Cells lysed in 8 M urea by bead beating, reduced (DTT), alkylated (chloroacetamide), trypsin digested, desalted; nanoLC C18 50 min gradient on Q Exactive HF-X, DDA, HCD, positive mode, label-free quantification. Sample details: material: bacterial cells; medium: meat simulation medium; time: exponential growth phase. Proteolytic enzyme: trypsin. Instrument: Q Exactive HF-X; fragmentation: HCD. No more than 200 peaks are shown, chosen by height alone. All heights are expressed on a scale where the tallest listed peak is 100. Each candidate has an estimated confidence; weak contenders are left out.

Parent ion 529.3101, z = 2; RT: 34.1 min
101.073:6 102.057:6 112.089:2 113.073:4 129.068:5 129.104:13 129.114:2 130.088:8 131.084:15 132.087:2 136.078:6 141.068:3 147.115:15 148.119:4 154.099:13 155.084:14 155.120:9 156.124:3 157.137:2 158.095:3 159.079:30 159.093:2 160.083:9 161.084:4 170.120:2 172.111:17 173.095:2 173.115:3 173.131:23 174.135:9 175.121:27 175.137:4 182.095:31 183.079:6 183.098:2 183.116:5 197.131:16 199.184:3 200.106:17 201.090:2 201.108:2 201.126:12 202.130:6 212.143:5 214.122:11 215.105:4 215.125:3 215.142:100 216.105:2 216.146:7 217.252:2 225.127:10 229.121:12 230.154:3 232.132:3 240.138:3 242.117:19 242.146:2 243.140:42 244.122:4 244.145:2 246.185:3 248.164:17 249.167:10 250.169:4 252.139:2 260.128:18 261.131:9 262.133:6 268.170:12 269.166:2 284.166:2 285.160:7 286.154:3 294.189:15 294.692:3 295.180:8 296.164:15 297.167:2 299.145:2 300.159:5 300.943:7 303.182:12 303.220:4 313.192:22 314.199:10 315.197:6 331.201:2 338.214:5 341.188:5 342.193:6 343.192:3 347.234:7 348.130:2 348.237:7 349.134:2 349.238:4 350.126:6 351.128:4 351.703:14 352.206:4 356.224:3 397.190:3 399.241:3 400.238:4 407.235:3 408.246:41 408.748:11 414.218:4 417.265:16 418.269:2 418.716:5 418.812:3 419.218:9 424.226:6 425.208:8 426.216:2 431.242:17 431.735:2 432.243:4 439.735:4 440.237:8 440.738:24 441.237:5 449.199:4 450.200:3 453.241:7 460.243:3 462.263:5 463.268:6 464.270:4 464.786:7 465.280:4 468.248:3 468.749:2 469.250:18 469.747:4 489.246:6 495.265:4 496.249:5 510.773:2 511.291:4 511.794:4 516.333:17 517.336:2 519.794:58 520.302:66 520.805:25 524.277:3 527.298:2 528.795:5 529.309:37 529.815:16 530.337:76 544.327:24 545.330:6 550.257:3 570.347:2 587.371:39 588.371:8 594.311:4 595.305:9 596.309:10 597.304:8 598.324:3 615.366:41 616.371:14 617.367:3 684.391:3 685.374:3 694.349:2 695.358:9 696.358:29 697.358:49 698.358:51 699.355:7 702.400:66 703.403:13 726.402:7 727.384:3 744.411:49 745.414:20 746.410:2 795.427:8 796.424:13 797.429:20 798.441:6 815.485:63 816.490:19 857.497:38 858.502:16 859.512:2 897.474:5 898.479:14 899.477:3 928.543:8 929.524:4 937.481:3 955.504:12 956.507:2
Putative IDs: {"EILDAVNKR": "99%"}
Formula: C45H80N14O15
Precursor mass error: +12.2 ppm
Explained intensity: 34%
Backbone bonds with an ion: 8 of 8
Protein match: 3-deoxy-D-arabino-heptulosonate 7-phosphate synthase chorismate mutase-isozyme 3 (aroX, A0A1D2KA86)
Protein's organism: Brochothrix thermosphacta
Neutral mass: 1056.606 Da
Order not fixed by the main ion series: none
Matched peaks:
a1: 102.057
imm R-NH3: 112.089
imm R: 129.114
y1-NH3: 158.095
y1: 175.121
a2: 215.142
a2 M+1: 216.146
b2-H2O: 225.127
b2: 243.140
b2 M+1: 244.145
internal AVN: 285.160
y5 2+: 294.189
y5 2+ M+1: 294.692
internal LDA: 300.159
y2: 303.220
b3-H2O: 338.214
y6-NH3 2+: 343.192
y6 2+: 351.703
y6 2+ M+1: 352.206
b3: 356.224
y7-H2O 2+: 399.241
y3-NH3: 400.238
y7 2+: 408.246
y7 2+ M+1: 408.748
y3: 417.265
y3 M+1: 418.269
b4-H2O: 453.241
y8 2+: 464.786
y4: 516.333
y4 M+1: 517.336
p-H2O 2+: 520.302
p-H2O 2+ M+1: 520.805
b5-H2O: 524.277
p 2+: 529.309
p 2+ M+1: 529.815
y5-NH3: 570.347
y5: 587.371
y5 M+1: 588.371
y6-H2O: 684.391
y6-NH3: 685.374
y6: 702.400
y6 M+1: 703.403
y7: 815.485
y7 M+1: 816.490